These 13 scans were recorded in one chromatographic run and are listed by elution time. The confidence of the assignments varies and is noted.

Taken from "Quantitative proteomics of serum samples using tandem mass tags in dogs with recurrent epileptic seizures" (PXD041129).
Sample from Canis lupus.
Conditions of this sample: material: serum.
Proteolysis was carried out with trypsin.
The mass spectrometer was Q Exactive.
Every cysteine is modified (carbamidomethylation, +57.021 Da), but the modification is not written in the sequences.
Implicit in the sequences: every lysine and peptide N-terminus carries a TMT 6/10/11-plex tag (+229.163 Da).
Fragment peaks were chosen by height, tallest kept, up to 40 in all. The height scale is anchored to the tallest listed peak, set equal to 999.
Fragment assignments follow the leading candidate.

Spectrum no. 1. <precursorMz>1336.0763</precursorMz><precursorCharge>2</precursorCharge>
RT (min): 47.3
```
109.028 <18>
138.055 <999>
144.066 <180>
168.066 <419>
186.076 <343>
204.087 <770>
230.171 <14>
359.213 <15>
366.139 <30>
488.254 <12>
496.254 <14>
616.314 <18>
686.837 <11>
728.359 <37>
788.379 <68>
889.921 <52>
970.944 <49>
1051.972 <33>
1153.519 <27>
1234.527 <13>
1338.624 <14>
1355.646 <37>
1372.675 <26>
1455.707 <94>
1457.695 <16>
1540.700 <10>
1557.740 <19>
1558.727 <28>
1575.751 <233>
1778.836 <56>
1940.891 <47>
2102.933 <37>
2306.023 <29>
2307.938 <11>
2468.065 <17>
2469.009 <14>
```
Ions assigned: y(4) (496.254) | b(1) (359.213) | b(2) (488.254) | b(3) (616.314) | HexNAc fragment (138.055) | HexNAc fragment (144.066) | HexNAc-2H2O (168.066) | HexNAc-H2O (186.076) | HexNAc (204.087) | HexHexNAc (366.139) | Y0 2+ (686.837) | Y1 2+ (788.379) | Y2 2+ (889.921) | Y3 2+ (970.944) | Y4 2+ (1051.972) | Y0 (1372.675) | Y1 (1575.751) | Y2 (1778.836) | Y3 (1940.891) | Y4 (2102.933) | tag ion (230.171)
Likeliest peptide: EEQFN[+1298.4760]GTYR
Probability correct: 0.90

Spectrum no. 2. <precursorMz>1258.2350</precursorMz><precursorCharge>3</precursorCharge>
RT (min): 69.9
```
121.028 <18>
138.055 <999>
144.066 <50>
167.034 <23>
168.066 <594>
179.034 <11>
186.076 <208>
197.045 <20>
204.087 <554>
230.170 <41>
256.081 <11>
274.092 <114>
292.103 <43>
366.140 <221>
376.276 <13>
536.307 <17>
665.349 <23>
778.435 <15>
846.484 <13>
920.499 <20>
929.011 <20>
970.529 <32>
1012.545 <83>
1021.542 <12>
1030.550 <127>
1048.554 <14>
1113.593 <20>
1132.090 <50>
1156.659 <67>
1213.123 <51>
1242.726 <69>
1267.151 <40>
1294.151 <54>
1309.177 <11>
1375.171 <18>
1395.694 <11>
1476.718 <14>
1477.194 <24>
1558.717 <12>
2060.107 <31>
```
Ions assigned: y(1) (376.276) | y(2) (536.307) | y(3) (665.349) | y(4) (778.435) | y(6) (1012.545) | y(7) (1113.593) | HexNAc fragment (138.055) | HexNAc fragment (144.066) | HexNAc-2H2O (168.066) | HexNAc-H2O (186.076) | HexNAc (204.087) | NeuAc-H2O (274.092) | NeuAc (292.103) | HexHexNAc (366.140) | Y0 2+ (929.011) | Y1 2+ (1030.550) | Y2 2+ (1132.090) | Y3 2+ (1213.123) | Y4 2+ (1294.151) | Y5 2+ (1375.171) | Y1 (2060.107) | tag ion (230.170)
Likeliest peptide: N[+1913.6770]LTWTPHIECK as its M+2 isotope
Probability correct: 0.90

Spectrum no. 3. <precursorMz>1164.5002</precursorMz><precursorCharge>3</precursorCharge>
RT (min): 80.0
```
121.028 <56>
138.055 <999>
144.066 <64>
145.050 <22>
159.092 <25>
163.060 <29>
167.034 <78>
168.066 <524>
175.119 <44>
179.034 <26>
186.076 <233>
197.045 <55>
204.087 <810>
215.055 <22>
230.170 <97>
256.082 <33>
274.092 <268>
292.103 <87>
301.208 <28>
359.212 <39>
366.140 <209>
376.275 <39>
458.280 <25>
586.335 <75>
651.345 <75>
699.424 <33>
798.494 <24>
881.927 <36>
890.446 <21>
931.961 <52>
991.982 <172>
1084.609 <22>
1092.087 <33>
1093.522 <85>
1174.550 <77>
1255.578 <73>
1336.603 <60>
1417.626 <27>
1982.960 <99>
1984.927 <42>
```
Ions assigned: y(1) (175.119) | y(5) (651.345) | b(1) (301.208) | HexNAc fragment (138.055) | HexNAc fragment (144.066) | HexNAc-2H2O (168.066) | HexNAc-H2O (186.076) | HexNAc (204.087) | NeuAc-H2O (274.092) | NeuAc (292.103) | HexHexNAc (366.140) | Y0 2+ (890.446) | Y1 2+ (991.982) | Y2 2+ (1093.522) | Y3 2+ (1174.550) | Y4 2+ (1255.578) | Y5 2+ (1336.603) | Y1 (1982.960) | tag ion (230.170)
Likeliest peptide: ASYYN[+1710.5977]VSDEISFR as its M+1 isotope
Probability correct: 0.90

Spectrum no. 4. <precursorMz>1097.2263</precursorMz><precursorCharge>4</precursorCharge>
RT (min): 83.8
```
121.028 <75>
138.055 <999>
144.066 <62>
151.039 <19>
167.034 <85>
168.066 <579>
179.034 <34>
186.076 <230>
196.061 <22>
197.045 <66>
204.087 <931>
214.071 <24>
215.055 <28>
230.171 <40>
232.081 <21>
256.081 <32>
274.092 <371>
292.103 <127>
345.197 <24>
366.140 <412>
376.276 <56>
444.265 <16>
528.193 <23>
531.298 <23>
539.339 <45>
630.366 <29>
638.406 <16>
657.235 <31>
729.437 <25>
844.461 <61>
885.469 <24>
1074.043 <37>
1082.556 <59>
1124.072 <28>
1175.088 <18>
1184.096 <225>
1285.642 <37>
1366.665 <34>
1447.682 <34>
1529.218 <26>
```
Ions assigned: y(1) (376.276) | y(2) (539.339) | y(3) (638.406) | y(5) (885.469) | b(1) (345.197) | b(2) (444.265) | b(3) (531.298) | b(4) (630.366) | b(5) (729.437) | b(6) (844.461) | b(11) (1366.665) | HexNAc fragment (138.055) | HexNAc fragment (144.066) | HexNAc-2H2O (168.066) | HexNAc-H2O (186.076) | HexNAc (204.087) | NeuAc-H2O (274.092) | NeuAc (292.103) | HexHexNAc (366.140) | Hex2HexNAc (528.193) | HexHexNAcNeuAc (657.235) | Y0 2+ (1082.556) | Y1 2+ (1184.096) | Y2 2+ (1285.642) | Y4 2+ (1447.682) | tag ion (230.171)
Likeliest peptide: DVSVVDSANYSCVYK carrying about 2222 Da of N-glycan of unsettled composition
Probability correct: 0.90

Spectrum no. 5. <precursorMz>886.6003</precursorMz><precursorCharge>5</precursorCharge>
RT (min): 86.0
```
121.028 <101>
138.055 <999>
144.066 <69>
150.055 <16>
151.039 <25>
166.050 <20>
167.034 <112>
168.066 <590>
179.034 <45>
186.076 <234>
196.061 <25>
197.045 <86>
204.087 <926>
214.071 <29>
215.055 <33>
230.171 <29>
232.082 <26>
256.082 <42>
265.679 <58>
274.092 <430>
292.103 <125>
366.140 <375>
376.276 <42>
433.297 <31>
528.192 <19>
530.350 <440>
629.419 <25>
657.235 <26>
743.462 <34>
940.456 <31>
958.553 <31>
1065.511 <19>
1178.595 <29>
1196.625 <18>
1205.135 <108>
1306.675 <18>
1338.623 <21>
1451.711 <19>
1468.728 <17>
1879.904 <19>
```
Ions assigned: y(1) (376.276) | y(2) (433.297) | y(3) (530.350) | y(3) 2+ (265.679) | y(4) (629.419) | y(5) (743.462) | y(8) (958.553) | HexNAc fragment (138.055) | HexNAc fragment (144.066) | HexNAc-2H2O (168.066) | HexNAc-H2O (186.076) | HexNAc (204.087) | HexHexNAc (366.140) | Hex2HexNAc (528.192) | Y1 2+ (1205.135) | Y2 2+ (1306.675) | Y4 2+ (1468.728) | tag ion (230.171)
Likeliest peptide: NSSLCALCIGSANVPGK with an N-glycan of about 2223 Da, composition not settled
Probability correct: 0.90

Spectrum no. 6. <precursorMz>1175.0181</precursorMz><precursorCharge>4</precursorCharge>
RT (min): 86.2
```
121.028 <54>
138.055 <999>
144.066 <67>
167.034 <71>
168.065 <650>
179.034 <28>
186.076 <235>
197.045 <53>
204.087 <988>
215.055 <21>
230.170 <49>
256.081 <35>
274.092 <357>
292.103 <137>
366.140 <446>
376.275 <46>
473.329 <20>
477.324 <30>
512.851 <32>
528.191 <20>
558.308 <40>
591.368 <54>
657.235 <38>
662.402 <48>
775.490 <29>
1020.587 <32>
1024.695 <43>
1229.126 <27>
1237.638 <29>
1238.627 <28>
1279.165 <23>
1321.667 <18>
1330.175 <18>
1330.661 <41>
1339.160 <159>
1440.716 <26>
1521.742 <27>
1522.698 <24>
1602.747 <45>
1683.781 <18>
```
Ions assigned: y(1) (376.275) | y(2) (477.324) | y(3) (591.368) | y(4) (662.402) | y(5) (775.490) | y(8) (1020.587) | b(3) (558.308) | HexNAc fragment (138.055) | HexNAc fragment (144.066) | HexNAc-2H2O (168.065) | HexNAc-H2O (186.076) | HexNAc (204.087) | HexHexNAc (366.140) | Hex2HexNAc (528.191) | Y0 2+ (1237.638) | Y1 2+ (1339.160) | Y2 2+ (1440.716) | Y3 2+ (1521.742) | Y5 2+ (1683.781) | tag ion (230.170)
Likeliest peptide: VNDFNCTTSSVSSALANTK plus an N-glycan near 2223 Da; its composition is open
Probability correct: 0.90

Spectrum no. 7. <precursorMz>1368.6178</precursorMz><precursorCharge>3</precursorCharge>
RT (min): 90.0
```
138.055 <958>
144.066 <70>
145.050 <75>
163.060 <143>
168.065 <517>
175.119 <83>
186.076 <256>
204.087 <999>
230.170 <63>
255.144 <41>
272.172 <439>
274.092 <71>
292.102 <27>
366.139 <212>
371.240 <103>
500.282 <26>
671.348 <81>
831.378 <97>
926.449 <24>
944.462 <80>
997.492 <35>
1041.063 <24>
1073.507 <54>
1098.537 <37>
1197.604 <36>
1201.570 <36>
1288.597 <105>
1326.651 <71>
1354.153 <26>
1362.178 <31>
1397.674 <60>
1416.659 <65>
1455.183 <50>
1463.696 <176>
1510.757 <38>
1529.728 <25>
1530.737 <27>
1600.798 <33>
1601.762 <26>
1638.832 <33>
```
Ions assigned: no assignments
Likeliest peptide: no confident match

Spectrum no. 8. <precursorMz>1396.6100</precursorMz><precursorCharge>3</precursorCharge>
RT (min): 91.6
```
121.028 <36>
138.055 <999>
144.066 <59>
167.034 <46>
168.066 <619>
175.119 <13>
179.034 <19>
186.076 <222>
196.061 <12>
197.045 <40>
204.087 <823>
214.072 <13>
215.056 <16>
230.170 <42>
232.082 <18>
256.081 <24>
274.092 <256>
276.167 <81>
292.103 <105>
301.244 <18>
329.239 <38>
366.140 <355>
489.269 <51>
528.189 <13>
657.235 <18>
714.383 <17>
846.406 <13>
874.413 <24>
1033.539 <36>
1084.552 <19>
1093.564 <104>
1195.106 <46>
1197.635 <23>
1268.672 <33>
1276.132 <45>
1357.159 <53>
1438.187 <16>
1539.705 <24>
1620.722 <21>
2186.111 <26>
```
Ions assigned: y(1) (175.119) | y(2) (276.167) | b(1) (329.239) | b(2) (489.269) | b(4) (714.383) | b(5) (874.413) | b(7) (1084.552) | b(8) (1197.635) | b(9) (1268.672) | a(1) (301.244) | HexNAc fragment (138.055) | HexNAc fragment (144.066) | HexNAc-2H2O (168.066) | HexNAc-H2O (186.076) | HexNAc (204.087) | NeuAc-H2O (274.092) | NeuAc (292.103) | HexHexNAc (366.140) | Hex2HexNAc (528.189) | HexHexNAcNeuAc (657.235) | Y1 2+ (1093.564) | Y2 2+ (1195.106) | Y3 2+ (1276.132) | Y4 2+ (1357.159) | Y5 2+ (1438.187) | Y1 (2186.111) | tag ion (230.170)
Likeliest peptide: VCPQCPLLAPLN[+2204.7724]DTR
Probability correct: 0.90

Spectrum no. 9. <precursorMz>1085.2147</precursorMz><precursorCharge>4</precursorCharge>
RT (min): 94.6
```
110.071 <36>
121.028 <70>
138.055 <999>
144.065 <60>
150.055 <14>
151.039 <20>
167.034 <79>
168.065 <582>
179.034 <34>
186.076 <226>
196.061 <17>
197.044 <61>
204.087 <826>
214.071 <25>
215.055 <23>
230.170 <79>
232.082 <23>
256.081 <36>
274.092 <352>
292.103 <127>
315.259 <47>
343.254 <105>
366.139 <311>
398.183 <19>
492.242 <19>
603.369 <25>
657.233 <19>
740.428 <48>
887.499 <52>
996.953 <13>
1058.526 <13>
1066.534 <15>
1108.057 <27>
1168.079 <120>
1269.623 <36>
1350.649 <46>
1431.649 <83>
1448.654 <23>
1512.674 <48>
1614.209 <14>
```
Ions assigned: b(1) (343.254) | b(3) (603.369) | b(4) (740.428) | b(5) (887.499) | y(12)-NH3 (1512.674) | a(1) (315.259) | HexNAc fragment (138.055) | HexNAc fragment (144.065) | HexNAc-2H2O (168.065) | HexNAc-H2O (186.076) | HexNAc (204.087) | NeuAc-H2O (274.092) | NeuAc (292.103) | HexHexNAc (366.139) | HexHexNAcNeuAc (657.233) | Y0 2+ (1066.534) | Y1 2+ (1168.079) | Y2 2+ (1269.623) | Y3 2+ (1350.649) | Y4 2+ (1431.649) | int(PYH) (398.183) | immonium H (110.071) | tag ion (230.170)
Likeliest peptide: IPYHFPIEFPEEDN[+2204.7724]R as its M+1 isotope
Probability correct: 0.90

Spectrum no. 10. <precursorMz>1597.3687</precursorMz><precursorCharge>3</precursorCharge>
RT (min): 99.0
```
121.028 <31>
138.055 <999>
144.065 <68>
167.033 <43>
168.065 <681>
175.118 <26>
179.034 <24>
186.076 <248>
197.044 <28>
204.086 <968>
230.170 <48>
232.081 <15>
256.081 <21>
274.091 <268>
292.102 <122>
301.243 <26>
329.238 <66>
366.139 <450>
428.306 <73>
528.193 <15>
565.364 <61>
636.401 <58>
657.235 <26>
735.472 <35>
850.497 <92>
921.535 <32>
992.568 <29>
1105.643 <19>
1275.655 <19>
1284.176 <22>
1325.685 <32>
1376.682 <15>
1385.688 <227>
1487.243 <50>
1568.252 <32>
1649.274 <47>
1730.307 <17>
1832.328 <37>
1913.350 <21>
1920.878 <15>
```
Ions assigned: y(1) (175.118) | b(1) (329.238) | b(2) (428.306) | b(3) (565.364) | b(4) (636.401) | b(5) (735.472) | b(6) (850.497) | b(7) (921.535) | b(8) (992.568) | a(1) (301.243) | HexNAc fragment (138.055) | HexNAc fragment (144.065) | HexNAc-2H2O (168.065) | HexNAc-H2O (186.076) | HexNAc (204.086) | HexHexNAc (366.139) | Hex2HexNAc (528.193) | Y1 2+ (1385.688) | Y2 2+ (1487.243) | Y3 2+ (1568.252) | Y5 2+ (1730.307) | tag ion (230.170)
Likeliest peptide: VVHAVDAALTAFNAQSNGSYFR, glycosylated (about 2223 Da of glycan, composition uncertain)
Probability correct: 0.90

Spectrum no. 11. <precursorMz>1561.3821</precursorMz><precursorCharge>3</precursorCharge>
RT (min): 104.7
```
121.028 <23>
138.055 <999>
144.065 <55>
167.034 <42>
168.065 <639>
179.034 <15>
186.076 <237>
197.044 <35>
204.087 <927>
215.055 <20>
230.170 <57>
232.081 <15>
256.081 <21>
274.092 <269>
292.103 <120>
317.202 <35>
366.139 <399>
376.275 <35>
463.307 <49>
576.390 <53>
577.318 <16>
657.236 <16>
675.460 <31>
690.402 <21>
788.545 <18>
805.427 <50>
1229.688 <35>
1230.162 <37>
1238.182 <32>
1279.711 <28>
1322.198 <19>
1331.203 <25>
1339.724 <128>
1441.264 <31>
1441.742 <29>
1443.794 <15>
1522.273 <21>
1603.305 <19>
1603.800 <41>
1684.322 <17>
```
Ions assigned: y(1) (376.275) | y(2) (463.307) | y(3) (576.390) | y(4) (675.460) | y(5) (788.545) | y(10) (1443.794) | b(1) (317.202) | b(3) (577.318) | b(4) (690.402) | b(5) (805.427) | HexNAc fragment (138.055) | HexNAc fragment (144.065) | HexNAc-2H2O (168.065) | HexNAc-H2O (186.076) | HexNAc (204.087) | NeuAc-H2O (274.092) | NeuAc (292.103) | HexHexNAc (366.139) | HexHexNAcNeuAc (657.236) | Y0 2+ (1238.182) | Y1 2+ (1339.724) | Y2 2+ (1441.264) | Y3 2+ (1522.273) | Y4 2+ (1603.305) | tag ion (230.170) | Y4 2+ M+1 (1603.800)
Likeliest peptide: SPYIDN[+2204.7724]ITNYNYLVLSK as its M+2 isotope
Probability correct: 0.90

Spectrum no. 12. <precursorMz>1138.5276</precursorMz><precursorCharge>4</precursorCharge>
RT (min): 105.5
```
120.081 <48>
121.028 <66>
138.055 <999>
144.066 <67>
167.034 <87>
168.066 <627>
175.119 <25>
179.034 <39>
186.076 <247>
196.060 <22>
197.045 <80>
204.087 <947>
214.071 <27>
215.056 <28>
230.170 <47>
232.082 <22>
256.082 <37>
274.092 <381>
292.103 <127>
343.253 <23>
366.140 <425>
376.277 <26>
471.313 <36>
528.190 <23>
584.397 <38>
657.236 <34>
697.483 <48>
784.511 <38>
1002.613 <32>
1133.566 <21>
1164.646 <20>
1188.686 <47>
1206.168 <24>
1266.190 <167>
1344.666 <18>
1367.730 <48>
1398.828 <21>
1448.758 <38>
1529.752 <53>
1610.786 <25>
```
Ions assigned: y(1) (175.119) | b(1) (343.253) | b(2) (471.313) | b(3) (584.397) | b(4) (697.483) | b(5) (784.511) | b(7) (1002.613) | b(9) (1188.686) | b(11) (1398.828) | HexNAc fragment (138.055) | HexNAc fragment (144.066) | HexNAc-2H2O (168.066) | HexNAc-H2O (186.076) | HexNAc (204.087) | HexHexNAc (366.140) | Hex2HexNAc (528.190) | Y0 2+ (1164.646) | Y1 2+ (1266.190) | Y2 2+ (1367.730) | Y3 2+ (1448.758) | Y4 2+ (1529.752) | Y5 2+ (1610.786) | immonium F (120.081) | tag ion (230.170)
Likeliest peptide: IQLLSFAGEPLPQNSSLER, glycosylated (about 2223 Da of glycan, composition uncertain)
Probability correct: 0.90

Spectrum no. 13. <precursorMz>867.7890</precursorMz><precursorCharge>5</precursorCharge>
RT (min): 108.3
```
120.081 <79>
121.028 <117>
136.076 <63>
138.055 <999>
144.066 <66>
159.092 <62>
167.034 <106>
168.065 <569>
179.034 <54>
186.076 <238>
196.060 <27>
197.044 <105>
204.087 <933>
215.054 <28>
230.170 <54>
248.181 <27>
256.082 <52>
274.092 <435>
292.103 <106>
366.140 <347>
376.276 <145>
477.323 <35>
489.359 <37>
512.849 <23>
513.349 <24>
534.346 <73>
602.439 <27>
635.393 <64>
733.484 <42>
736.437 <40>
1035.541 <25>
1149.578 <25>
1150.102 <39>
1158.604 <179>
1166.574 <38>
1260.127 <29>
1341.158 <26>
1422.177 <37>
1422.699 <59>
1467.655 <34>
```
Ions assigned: y(1) (376.276) | y(2) (477.323) | y(3) (534.346) | y(4) (635.393) | y(5) (736.437) | b(7) (1149.578) | HexNAc fragment (138.055) | HexNAc fragment (144.066) | HexNAc-2H2O (168.065) | HexNAc-H2O (186.076) | HexNAc (204.087) | NeuAc-H2O (274.092) | NeuAc (292.103) | HexHexNAc (366.140) | Y1 2+ (1158.604) | Y2 2+ (1260.127) | Y3 2+ (1341.158) | Y4 2+ (1422.177) | immonium F (120.081) | immonium W (159.092) | tag ion (230.170)
Likeliest peptide: GNQTWFWDLTTGTK plus an N-glycan near 2222 Da; its composition is open
Probability correct: 0.90